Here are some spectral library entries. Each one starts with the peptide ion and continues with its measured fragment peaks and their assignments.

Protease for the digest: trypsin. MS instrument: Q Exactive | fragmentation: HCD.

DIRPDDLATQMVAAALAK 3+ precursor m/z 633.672
129.102 ... 67 y1-H2O+
130.086 ... 71 y1-NH3+
133.086 ... 55
147.113 ... 164 y1+
155.082 ... 106 internal AT-H2O
173.092 ... 107 internal AT
183.077 ... 84
201.123 ... 48 a2+
214.118 ... 51 internal AAA
217.134 ... 85
218.151 ... 76 y2+
229.093 ... 44
230.114 ... 118 internal TQ
245.128 ... 89
294.181 ... 141
297.119 ... 67
327.203 ... 60 internal AAAL
331.234 ... 63 y3+
366.141 ... 58
376.161 ... 60
385.222 ... 48 b3+
391.234 ... 1000
394.135 ... 61
399.212 ... 64
402.272 ... 80 y4+
411.163 ... 105
412.147 ... 56
413.210 ... 47 b7++
442.756 ... 70
448.727 ... 89 b8++
473.310 ... 113 y5+
490.246 ... 130 b9-H2O++
496.182 ... 46
498.760 ... 121
499.253 ... 94 b9++
513.206 ... 62
541.206 ... 67
544.346 ... 357 y6+
554.275 ... 176 b10-H2O++
558.231 ... 331
559.226 ... 115
559.306 ... 65
577.314 ... 443
597.301 ... 107 b5+
619.794 ... 50 b11-H2O++
626.293 ... 71
643.414 ... 406 y7+
671.315 ... 43
690.399 ... 211
712.325 ... 397 b6+
774.455 ... 407 y8+
825.411 ... 400 b7+
837.468 ... 168
868.449 ... 79 a8+
885.494 ... 70 y9-NH3+
896.448 ... 445 b8+
902.513 ... 103 y9+
951.508 ... 77
979.488 ... 112 b9-H2O+
997.502 ... 63 b9+
1003.564 ... 85 y10+
1065.556 ... 98
1125.557 ... 147 b10+
1256.595 ... 53 b11+
Match probability: 99%

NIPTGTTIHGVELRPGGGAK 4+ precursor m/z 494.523
129.102 ... 409 y1-H2O+
130.086 ... 47 y1-NH3+
136.076 ... 147
141.102 ... 65
143.118 ... 37
147.113 ... 65 y1+
155.118 ... 153
157.097 ... 154 internal GV
171.113 ... 230 internal PT-CO
173.129 ... 144
183.113 ... 166
186.088 ... 61 internal GGA
187.144 ... 36
188.071 ... 39
199.108 ... 114 internal PT
200.139 ... 1000 a2+
200.157 ... 46
201.124 ... 49 y2-NH3+
218.151 ... 53 y2+
228.134 ... 118 b2+
237.136 ... 47
242.113 ... 36
272.125 ... 37
285.156 ... 68
317.219 ... 38
322.187 ... 47
352.692 ... 37
378.230 ... 41 y8++
388.256 ... 41
393.213 ... 34
437.744 ... 45 y18++++
437.992 ... 143
438.239 ... 46
486.262 ... 47 y6+
487.325 ... 58
503.776 ... 67
514.253 ... 51
517.287 ... 56 y16+++
520.797 ... 119 y11++
521.297 ... 152 y11++ iso1
524.246 ... 117
547.293 ... 46
551.303 ... 46
577.318 ... 56
583.320 ... 296 y18+++
589.327 ... 455 y12++
637.334 ... 41
639.346 ... 45
645.872 ... 43 y13++
696.387 ... 61 y14++
696.897 ... 62
704.366 ... 270
705.382 ... 63
766.426 ... 50 y16-H2O++
766.917 ... 62 y16-NH3++
775.429 ... 261 y16++
817.443 ... 124 y17-NH3++
825.946 ... 343 y17++
826.448 ... 408 y17++ iso1
830.457 ... 239
884.491 ... 47 y9+
1040.585 ... 299 y11+
1177.651 ... 69 y12+
1178.648 ... 132
Match probability: 99%

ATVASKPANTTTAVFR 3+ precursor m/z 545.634
127.087 ... 128
129.102 ... 977
133.043 ... 155
136.076 ... 144
141.102 ... 52
145.097 ... 322 a2+
155.082 ... 68 b2-H2O+
171.113 ... 76
173.092 ... 420 b2+
173.128 ... 228
175.119 ... 241 y1+
187.144 ... 61
188.071 ... 204
197.128 ... 48
198.124 ... 66
201.123 ... 145
211.108 ... 313
215.139 ... 53
216.134 ... 294
229.118 ... 59
232.074 ... 35
246.157 ... 46
251.149 ... 38
254.151 ... 255 b3-H2O+
268.129 ... 196
272.161 ... 57 b3+
285.156 ... 328
304.165 ... 42
322.187 ... 65 y2+
335.150 ... 213
337.151 ... 431
400.168 ... 58
404.186 ... 66
408.187 ... 448
421.256 ... 172 y3+
428.160 ... 382
463.208 ... 935
477.259 ... 52
492.290 ... 238 y4+
499.199 ... 340
523.824 ... 44
530.277 ... 73 y10-H2O++
530.787 ... 56
539.287 ... 196 y10++
560.281 ... 124
576.294 ... 666
593.342 ... 394 y5+
603.336 ... 144 y11++
603.838 ... 154 y11++ iso1
646.854 ... 122 y12++
647.331 ... 853
673.361 ... 76 y13-H2O++
682.367 ... 287 y13++
694.389 ... 296 y6+
705.346 ... 62
731.906 ... 229 y14++
795.433 ... 131 y7+
807.356 ... 248
834.389 ... 118
864.383 ... 75
910.482 ... 64
980.515 ... 58 y9+
1059.562 ... 122 y10-H2O+
1077.566 ... 1000 y10+
Match probability: 99%